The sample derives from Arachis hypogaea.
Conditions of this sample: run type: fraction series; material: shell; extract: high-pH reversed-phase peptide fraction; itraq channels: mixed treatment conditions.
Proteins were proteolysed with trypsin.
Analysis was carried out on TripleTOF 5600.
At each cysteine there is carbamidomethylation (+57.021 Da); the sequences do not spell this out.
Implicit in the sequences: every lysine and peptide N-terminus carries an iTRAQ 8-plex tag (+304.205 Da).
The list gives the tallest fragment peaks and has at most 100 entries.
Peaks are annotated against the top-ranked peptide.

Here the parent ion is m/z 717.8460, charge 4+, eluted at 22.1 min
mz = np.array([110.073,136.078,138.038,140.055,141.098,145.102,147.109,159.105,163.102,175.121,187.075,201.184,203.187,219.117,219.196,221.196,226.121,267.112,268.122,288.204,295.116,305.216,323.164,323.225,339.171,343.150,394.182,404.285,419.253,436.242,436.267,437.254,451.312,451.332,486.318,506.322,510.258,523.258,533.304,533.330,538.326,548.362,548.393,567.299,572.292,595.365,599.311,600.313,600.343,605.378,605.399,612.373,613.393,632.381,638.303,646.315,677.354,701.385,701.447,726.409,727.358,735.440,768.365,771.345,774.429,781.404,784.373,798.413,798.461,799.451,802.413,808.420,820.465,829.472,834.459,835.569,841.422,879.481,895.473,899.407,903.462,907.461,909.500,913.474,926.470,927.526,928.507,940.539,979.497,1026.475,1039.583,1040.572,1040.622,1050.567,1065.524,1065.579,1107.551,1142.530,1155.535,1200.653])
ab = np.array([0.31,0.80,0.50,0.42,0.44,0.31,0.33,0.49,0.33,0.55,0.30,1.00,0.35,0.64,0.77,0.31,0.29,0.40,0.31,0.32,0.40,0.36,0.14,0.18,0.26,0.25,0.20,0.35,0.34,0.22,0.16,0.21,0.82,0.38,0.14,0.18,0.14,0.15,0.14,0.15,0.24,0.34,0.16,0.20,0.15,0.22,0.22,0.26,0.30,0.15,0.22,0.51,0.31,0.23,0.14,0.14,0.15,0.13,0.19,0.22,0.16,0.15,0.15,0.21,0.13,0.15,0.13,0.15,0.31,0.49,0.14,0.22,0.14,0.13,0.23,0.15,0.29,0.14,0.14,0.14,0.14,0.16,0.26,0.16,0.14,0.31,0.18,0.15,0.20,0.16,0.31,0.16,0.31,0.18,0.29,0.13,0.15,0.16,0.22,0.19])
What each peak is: 451.31 (y1), 829.47 (y4), 404.29 (b1), 533.33 (b2), 632.38 (b3), 834.46 (b5), 1107.55 (b8), 903.46 (b6-H2O), 136.08 (Imm-Y), 305.22 (tag ion)
Proposed sequence: VEVSDSGELNNLM[Oxidation]DSEQYSK
Confidence in the match: 0.90
Lower-ranked matches: none in contention
PTMs: oxidation on M13 | Chemical formula: C106[13C]14H194N30[15N]2O46S | Mass error: -14.2 ppm | Bond coverage: 7 of 19 | Protein's organism: Arachis hypogaea | Precursor neutral mass: 2867.355 Da | Order not shown by the fragments: S4-D5, S6-E8, L9-E16, Q17-S19